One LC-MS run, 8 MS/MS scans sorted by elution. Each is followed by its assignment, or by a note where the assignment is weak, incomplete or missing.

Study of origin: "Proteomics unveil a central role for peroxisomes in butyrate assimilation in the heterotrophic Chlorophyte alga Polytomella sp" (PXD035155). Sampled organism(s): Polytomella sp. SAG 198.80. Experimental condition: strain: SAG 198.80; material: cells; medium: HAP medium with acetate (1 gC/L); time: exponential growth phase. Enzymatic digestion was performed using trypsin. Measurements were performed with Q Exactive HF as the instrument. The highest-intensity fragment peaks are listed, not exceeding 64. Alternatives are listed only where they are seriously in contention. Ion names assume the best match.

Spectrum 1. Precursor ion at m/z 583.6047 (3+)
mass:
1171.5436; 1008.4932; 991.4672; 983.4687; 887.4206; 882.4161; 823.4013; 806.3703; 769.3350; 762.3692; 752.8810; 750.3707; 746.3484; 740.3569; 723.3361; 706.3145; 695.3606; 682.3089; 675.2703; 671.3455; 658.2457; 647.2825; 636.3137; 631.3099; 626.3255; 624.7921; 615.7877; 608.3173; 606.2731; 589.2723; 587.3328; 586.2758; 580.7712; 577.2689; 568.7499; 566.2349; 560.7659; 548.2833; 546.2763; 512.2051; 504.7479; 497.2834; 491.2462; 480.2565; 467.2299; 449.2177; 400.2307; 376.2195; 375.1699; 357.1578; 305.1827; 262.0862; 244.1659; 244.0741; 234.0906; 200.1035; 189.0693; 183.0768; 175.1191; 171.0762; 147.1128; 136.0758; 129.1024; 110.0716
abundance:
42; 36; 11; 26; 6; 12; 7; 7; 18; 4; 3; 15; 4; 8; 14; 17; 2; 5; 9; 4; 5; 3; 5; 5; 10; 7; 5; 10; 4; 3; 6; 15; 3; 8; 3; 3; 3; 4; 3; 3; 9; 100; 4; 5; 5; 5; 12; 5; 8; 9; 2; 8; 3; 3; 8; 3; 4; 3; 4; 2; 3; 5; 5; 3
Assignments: immonium H = 110.0716, y1-H2O = 129.1024, immonium Y = 136.0758, y1 = 147.1128, b2-NH3 = 183.0768, b2 = 200.1035, y3 = 305.1827, y4 = 376.2195, y5 = 491.2462, y10²⁺ = 560.7659, precursor-H2O³⁺ = 577.2689, y11-NH3²⁺ = 580.7712, y11²⁺ = 589.2723, y6 = 606.2731, y12-H2O²⁺ = 615.7877, y12²⁺ = 624.7921, y13²⁺ = 682.3089, y15²⁺ = 746.3484, y7 = 769.3350, y8 = 882.4161, y9 = 983.4687
Proposed peptides: {"AQGGAN(deam)AGHTIYDDAGTK via the M+1 peak": "80%", "AQGGANAGHTIYDDAGTK via the M+2 peak": "10%"}
Either deamidation, or the instrument picked a heavier isotope.
Measured neutral mass: 1747.792 Da (M+1 peak)

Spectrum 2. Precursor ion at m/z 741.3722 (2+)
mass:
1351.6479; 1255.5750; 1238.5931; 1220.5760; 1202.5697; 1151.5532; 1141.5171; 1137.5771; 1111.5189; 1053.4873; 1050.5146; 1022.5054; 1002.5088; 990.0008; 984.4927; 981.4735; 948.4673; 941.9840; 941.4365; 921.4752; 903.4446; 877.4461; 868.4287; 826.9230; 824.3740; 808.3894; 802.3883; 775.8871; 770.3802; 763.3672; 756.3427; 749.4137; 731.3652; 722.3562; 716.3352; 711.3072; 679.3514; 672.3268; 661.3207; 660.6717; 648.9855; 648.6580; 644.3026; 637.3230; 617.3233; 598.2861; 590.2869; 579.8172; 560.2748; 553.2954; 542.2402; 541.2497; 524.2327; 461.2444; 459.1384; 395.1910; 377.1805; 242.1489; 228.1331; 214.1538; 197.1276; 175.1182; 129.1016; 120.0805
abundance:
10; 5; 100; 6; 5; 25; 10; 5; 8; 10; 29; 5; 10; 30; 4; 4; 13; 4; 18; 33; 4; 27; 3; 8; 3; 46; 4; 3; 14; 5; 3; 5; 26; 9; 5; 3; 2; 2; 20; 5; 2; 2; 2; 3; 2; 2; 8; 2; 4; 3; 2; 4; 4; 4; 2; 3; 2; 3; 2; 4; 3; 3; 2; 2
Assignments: immonium F = 120.0805, y1 = 175.1182, a2 = 214.1538, b2 = 242.1489, y4 = 461.2444, b5-NH3 = 542.2402, y5 = 590.2869, y6-NH3 = 644.3026, y6 = 661.3207, precursor-H2O²⁺ = 731.3652, b7-NH3 = 802.3883, y7 = 808.3894, y8 = 921.4752, y9 = 1050.5146, y10 = 1151.5532, y11-H2O = 1220.5760, y11 = 1238.5931
Proposed peptides: {"QLSTELFAETANR via the M+2 peak": "99%"}
Mods: none
Calculated mass: 1478.7365 Da
Bond coverage: 9 of 12
Measured neutral mass: 1480.730 Da (M+2 peak)

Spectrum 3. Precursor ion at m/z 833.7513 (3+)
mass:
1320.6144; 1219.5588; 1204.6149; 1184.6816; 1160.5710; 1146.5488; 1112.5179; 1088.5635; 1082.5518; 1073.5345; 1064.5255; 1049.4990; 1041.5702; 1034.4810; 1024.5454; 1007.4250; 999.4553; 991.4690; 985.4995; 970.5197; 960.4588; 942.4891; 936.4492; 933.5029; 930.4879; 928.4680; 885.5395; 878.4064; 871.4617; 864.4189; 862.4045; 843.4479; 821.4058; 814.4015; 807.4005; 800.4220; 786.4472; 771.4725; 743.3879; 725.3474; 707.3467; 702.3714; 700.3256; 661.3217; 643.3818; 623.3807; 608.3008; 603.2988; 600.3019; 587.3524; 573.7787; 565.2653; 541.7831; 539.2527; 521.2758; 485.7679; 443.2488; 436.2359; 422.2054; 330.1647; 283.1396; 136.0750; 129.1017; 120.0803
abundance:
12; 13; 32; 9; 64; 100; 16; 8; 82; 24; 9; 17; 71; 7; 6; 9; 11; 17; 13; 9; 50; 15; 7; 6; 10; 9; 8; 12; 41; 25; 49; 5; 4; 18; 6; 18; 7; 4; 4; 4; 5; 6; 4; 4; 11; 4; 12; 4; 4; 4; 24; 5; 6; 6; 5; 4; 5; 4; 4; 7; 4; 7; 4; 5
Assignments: immonium F = 120.0803, y1-H2O = 129.1017, immonium Y = 136.0750, internal-PGQ = 283.1396, y4 = 422.2054, b8²⁺ = 436.2359, b9²⁺ = 485.7679, y5 = 521.2758, internal-PGQGAQ = 539.2527, y12-CH4SO²⁺ = 541.7831, y12-NH3²⁺ = 565.2653, y12²⁺ = 573.7787, y6 = 608.3008, y9-CH4SO = 800.4220, y8 = 807.4005, y9 = 864.4189, b8 = 871.4617, b9 = 970.5197, y11-CH4SO = 985.4995, b10-NH3 = 1024.5454, b10 = 1041.5702, y11 = 1049.4990, y12-CH4SO = 1082.5518, y12 = 1146.5488, b11 = 1204.6149
Proposed peptides: {"FDGVKPNIVAYFPGQGAQSVGM(ox)AK via the M+2 peak": "90%"}
Mods: oxidation on M22
Calculated mass: 2496.2471 Da
Bond coverage: 11 of 23
Measured neutral mass: 2498.232 Da (M+2 peak)

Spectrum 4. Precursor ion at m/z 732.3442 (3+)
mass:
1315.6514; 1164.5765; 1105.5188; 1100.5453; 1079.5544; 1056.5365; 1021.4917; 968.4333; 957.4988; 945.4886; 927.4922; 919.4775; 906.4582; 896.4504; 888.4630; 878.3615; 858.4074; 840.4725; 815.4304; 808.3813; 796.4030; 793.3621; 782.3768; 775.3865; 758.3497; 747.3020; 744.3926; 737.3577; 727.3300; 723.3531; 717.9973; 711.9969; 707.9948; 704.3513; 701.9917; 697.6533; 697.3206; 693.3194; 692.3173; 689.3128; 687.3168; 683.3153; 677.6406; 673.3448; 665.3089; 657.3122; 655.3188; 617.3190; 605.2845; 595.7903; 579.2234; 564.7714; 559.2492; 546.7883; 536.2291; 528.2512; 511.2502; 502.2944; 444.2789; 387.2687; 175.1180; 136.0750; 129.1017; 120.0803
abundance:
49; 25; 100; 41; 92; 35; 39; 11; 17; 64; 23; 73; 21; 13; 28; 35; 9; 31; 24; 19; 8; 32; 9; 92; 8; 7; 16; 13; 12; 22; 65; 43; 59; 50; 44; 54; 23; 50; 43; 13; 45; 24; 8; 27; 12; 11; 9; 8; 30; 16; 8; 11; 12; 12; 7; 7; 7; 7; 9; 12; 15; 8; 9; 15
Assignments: y1 = 175.1180, b5 = 579.2234, y5 = 605.2845, b7-CH4SO = 683.3153, y6-NH3 = 687.3168, y6 = 704.3513, b7 = 747.3020, y7-NH3 = 758.3497, y7 = 775.3865, b8 = 878.3615, y8 = 888.4630, y9-H2O = 927.4922, y9 = 945.4886, y10 = 1105.5188, y12 = 1315.6514
Proposed peptides: {"LSM(ox)AC(cam)PAMPLC(cam)GLAVTEAER via the M+2 peak": "95%"}
Mods: oxidation on M3, carbamidomethylation on C5 and carbamidomethylation on C11
Calculated mass: 2192.0098 Da
Bond coverage: 10 of 19
Measured neutral mass: 2194.011 Da (M+2 peak)

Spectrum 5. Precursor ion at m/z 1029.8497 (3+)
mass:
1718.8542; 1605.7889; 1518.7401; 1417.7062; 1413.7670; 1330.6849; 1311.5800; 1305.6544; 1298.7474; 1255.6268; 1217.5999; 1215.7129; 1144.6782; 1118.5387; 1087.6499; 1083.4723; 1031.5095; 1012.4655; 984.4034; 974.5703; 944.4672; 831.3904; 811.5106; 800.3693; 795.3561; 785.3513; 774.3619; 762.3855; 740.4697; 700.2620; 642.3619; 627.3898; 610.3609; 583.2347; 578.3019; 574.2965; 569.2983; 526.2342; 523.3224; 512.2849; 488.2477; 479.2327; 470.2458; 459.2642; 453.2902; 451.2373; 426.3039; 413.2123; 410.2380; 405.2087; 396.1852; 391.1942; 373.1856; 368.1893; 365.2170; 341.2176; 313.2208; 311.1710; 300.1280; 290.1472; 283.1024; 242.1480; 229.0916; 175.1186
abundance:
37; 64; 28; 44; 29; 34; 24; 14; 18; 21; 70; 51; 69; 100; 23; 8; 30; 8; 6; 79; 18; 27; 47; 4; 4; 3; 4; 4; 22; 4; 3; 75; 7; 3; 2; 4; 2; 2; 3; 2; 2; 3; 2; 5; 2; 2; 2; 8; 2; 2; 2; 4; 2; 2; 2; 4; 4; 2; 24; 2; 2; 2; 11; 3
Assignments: y1 = 175.1186, b2 = 229.0916, internal-AGL = 242.1480, b3-NH3 = 283.1024, b3 = 300.1280, internal-AIVG = 341.2176, b4-NH3 = 396.1852, internal-AGLY = 405.2087, b4 = 413.2123, b5 = 512.2849, b6 = 569.2983, y5-NH3 = 610.3609, y5 = 627.3898, y6 = 740.4697, y7 = 811.5106, y8 = 974.5703, y9 = 1087.6499, y10 = 1144.6782, y11 = 1215.7129, y12-CH4SO = 1298.7474, y13-CH4SO = 1413.7670
Proposed peptides: {"NNAIVGNIGHFDNEIDM(ox)AGLYAIPNIKR via the M+2 peak": "35%", "NNAIVGNIGHFDN(deam)EIDM(ox)AGLYAIPNIKR via the M+1 peak": "35%", "NNAIVGN(deam)IGHFDNEIDM(ox)AGLYAIPNIKR via the M+1 peak": "20%"}
Either deamidation, or the instrument picked a heavier isotope.
Measured neutral mass: 3086.527 Da (M+2 peak)

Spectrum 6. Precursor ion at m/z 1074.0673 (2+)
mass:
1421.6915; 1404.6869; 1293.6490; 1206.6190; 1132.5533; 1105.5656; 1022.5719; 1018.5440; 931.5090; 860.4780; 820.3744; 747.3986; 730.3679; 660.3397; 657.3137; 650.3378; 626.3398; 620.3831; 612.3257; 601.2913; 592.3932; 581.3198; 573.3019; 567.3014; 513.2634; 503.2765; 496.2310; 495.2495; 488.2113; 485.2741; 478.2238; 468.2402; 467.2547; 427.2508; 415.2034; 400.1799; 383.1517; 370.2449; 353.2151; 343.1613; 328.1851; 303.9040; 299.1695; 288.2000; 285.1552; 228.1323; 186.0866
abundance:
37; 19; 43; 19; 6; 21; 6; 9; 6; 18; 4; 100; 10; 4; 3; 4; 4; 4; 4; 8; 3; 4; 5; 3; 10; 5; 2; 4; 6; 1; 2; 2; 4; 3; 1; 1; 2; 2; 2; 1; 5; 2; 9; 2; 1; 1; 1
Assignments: internal-GQ = 186.0866, internal-QV = 228.1323, b3 = 299.1695, internal-VDL = 328.1851, internal-GQVD = 400.1799, internal-VDLV = 427.2508, y4-H2O = 485.2741, internal-PFEN = 488.2113, b5-H2O = 495.2495, b5-NH3 = 496.2310, y4 = 503.2765, b5 = 513.2634, internal-PFENL = 601.2913, b6 = 626.3398, y5 = 650.3378, y6-NH3 = 730.3679, y6 = 747.3986, y7 = 860.4780, y8 = 931.5090, y9 = 1018.5440, y10 = 1105.5656, y11 = 1206.6190, y12 = 1293.6490, y13-NH3 = 1404.6869, y13 = 1421.6915
Proposed peptides: {"IGQVDLVQSTSSALPFENLK via the M+1 peak": "99%"}
Mods: none
Calculated mass: 2145.1317 Da
Bond coverage: 13 of 19
Measured neutral mass: 2146.120 Da (M+1 peak)

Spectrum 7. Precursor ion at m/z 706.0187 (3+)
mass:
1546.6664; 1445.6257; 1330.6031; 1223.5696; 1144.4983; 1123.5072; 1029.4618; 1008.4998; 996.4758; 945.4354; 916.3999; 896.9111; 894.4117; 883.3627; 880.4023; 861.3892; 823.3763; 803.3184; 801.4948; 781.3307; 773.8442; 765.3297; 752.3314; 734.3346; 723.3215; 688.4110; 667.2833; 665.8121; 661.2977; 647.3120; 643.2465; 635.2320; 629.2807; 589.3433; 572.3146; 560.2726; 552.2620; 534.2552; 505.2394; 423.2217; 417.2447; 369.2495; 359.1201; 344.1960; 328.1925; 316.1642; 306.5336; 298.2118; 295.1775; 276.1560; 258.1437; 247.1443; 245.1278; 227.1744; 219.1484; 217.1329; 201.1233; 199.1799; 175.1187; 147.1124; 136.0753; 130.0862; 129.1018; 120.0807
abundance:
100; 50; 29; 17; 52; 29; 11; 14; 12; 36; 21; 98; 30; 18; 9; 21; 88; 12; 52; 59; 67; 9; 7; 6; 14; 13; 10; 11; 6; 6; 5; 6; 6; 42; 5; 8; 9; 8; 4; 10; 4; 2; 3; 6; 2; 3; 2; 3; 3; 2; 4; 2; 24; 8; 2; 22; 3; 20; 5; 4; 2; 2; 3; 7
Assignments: immonium F = 120.0807, y1-H2O = 129.1018, y1-NH3 = 130.0862, y1 = 147.1124, a2 = 199.1799, internal-VT = 201.1233, internal-PF-CO = 217.1329, internal-FV-CO = 219.1484, b2 = 227.1744, internal-PF = 245.1278, internal-FV = 247.1443, y2-H2O = 258.1437, y2 = 276.1560, internal-PFV = 344.1960, internal-NDE = 359.1201, y3 = 423.2217, y4-H2O = 534.2552, y4 = 552.2620, y11²⁺ = 665.8121, y5 = 667.2833, y12²⁺ = 723.3215, y13-NH3²⁺ = 765.3297, y13²⁺ = 773.8442, y6 = 781.3307, y14²⁺ = 823.3763, y7 = 894.4117, y15²⁺ = 896.9111, y16²⁺ = 945.4354, y9 = 1144.4983, y11 = 1330.6031, y12 = 1445.6257, y13 = 1546.6664
Proposed peptides: {"LLPFVTDSVDLINDEFEK plus a sodium ion in place of a proton (+21.982 Da), site not determined": "90%"}
Measured neutral mass: 2115.034 Da

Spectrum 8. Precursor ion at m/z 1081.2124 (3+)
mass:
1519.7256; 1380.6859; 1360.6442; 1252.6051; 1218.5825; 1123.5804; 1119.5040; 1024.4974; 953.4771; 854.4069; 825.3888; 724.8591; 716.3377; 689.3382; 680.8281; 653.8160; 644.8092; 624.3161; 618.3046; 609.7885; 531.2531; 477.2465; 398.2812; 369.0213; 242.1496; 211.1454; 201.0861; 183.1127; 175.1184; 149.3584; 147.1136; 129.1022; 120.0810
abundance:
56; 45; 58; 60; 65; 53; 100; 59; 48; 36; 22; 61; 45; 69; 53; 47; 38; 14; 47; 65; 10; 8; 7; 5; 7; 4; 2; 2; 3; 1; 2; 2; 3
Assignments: immonium F = 120.0810, y1-H2O = 129.1022, y1 = 147.1136, internal-AE = 201.0861, b2 = 242.1496, y5 = 477.2465, b12-NH3²⁺ = 609.7885, b12²⁺ = 618.3046, y6 = 624.3161, b13-H2O²⁺ = 644.8092, b13²⁺ = 653.8160, b14-NH3²⁺ = 680.8281, b14²⁺ = 689.3382, b15-NH3²⁺ = 716.3377, b15²⁺ = 724.8591, y8 = 854.4069, y9 = 953.4771, y10 = 1024.4974, b11-NH3 = 1119.5040, y11 = 1123.5804, b12-NH3 = 1218.5825, y12 = 1252.6051, b14-NH3 = 1360.6442, y13 = 1380.6859, b16 = 1519.7256
Proposed peptides: {"QLAAIHESDGNVAAAAEVLQEVAVETFGAMAK via the M+1 peak": "90%"}
Mods: none
Calculated mass: 3239.6132 Da
Bond coverage: 15 of 31
Measured neutral mass: 3240.615 Da (M+1 peak)